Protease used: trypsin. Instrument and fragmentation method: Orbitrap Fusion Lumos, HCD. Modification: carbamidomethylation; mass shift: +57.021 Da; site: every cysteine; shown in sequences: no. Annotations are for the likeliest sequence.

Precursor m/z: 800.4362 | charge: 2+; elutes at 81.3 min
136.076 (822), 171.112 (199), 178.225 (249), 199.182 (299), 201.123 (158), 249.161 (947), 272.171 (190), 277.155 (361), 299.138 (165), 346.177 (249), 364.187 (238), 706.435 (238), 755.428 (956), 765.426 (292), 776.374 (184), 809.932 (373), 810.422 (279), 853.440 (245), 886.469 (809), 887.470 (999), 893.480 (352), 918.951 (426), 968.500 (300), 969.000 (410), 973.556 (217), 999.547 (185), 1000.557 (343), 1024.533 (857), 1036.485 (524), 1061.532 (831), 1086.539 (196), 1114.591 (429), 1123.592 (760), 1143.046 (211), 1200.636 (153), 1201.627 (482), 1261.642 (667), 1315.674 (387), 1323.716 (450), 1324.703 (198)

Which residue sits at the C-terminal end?
R (arginine).

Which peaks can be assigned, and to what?
ion	m/z
y6	765.43
y7	893.48
y8	1024.53
y9	1123.59
y11	1323.72
b2	277.16
b3	364.19
b3-18	346.18
a2	249.16
immonium Y	136.08

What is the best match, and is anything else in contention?
IYSIVMQSNYILR, probability 99%

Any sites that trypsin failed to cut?
It has none.